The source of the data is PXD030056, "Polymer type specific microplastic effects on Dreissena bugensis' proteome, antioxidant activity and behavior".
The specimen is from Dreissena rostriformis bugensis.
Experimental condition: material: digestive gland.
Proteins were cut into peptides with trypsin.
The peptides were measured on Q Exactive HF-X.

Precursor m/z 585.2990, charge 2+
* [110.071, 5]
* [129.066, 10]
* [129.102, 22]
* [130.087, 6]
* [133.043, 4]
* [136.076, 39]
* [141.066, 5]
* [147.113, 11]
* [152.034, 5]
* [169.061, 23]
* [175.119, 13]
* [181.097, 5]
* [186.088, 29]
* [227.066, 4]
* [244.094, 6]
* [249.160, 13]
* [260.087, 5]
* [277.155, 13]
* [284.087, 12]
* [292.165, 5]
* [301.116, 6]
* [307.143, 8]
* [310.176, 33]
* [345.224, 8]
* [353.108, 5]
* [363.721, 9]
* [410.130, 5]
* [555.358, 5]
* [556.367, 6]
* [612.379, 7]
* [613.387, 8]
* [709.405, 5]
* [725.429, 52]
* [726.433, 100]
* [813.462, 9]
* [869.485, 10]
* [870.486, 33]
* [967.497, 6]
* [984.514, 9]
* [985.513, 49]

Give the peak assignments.
169.06: b2-NH3 | 175.12: y1 | 186.09: b2 | 260.09: internal DGS | 284.09: b3-NH3 | 301.12: b3 | 345.22: y3 | 555.36: y5 | 612.38: y6 | 725.43: y7 | 869.49: y9 | 967.50: y10-NH3 | 984.51: y10

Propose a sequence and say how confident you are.
GQDGSP[Oxidation]GPLGLR
How sure: 90%
Not ruled out: none in contention